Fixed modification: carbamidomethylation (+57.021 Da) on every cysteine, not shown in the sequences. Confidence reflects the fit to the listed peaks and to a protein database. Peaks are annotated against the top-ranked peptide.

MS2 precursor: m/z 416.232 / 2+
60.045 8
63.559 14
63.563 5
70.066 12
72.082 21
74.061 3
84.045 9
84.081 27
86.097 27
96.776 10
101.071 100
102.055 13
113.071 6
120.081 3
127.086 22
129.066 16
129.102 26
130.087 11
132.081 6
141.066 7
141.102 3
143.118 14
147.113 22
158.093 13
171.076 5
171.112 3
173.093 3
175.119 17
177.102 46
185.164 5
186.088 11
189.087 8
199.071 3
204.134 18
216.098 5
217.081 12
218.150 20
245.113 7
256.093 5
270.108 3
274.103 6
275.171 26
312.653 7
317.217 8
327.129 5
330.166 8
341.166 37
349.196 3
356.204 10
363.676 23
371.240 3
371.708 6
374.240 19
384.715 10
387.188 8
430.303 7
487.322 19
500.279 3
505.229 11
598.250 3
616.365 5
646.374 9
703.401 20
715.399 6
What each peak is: no ion series assigned
Match: unidentified

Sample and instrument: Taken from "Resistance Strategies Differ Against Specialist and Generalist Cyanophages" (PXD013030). Sample details: organism: Synechococcus; treatment: cyanophage infection. Proteolysis was carried out with trypsin. Peptides were fragmented with HCD and the spectra were recorded on Q Exactive.